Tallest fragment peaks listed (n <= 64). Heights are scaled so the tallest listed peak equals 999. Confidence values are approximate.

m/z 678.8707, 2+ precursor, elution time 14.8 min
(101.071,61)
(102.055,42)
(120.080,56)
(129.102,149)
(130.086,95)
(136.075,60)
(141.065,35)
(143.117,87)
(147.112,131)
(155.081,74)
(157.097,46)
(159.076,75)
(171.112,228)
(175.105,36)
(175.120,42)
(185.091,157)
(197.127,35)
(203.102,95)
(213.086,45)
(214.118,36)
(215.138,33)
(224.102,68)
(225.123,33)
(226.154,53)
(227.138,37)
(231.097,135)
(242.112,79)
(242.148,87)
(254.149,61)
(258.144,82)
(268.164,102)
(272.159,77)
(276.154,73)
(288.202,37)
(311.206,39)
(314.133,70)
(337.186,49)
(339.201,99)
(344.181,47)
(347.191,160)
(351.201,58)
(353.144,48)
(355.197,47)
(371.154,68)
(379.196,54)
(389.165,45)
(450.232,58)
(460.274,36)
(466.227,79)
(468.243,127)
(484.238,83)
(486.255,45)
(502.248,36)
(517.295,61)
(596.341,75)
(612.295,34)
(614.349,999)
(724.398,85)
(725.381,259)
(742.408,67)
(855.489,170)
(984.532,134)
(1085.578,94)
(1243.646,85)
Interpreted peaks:
* 147.112 = y1
* 276.154 = y2
* 347.191 = y3
* 460.274 = y4
* 517.295 = y5
* 614.349 = y6
* 742.408 = y7
* 855.489 = y8
* 984.532 = y9
* 1085.578 = y10
* 1243.646 = y12
* 171.112 = b2
* 272.159 = b3
* 502.248 = b5
* 129.102 = y1-H2O
* 130.086 = y1-NH3
* 258.144 = y2-H2O
* 596.341 = y6-H2O
* 724.398 = y7-H2O
* 254.149 = b3-H2O
* 355.197 = b4-H2O
* 484.238 = b5-H2O
* 725.381 = b7-H2O
* 143.117 = a2
* 141.065 = GT-H2O internal
* 155.081 = PG internal
* 159.076 = GT internal
* 175.105 = TT-CO internal
* 185.091 = TT-H2O internal
* 203.102 = TT internal
* 213.086 = TE-H2O internal
* 231.097 = TE internal
* 242.148 = LQ internal
* 268.164 = PGL internal
* 339.201 = LQP internal
* 344.181 = TEL internal
* 389.165 = GTTE internal
* 468.243 = ELQP internal
* 101.071 = Q immonium
* 102.055 = E immonium
Leading candidate: IGTTELQPGLAEK
How sure: 99%
Other contenders: -
Modified residues: none
Elemental formula: C59H101N15O21
Monoisotopic mass: 1355.7296 Da
Error: -2.1 ppm
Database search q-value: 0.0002
Precursor neutral mass: 1355.727 Da

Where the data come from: Peptides were produced with trypsin as the protease. Acquisition: HCD on Q Exactive HF.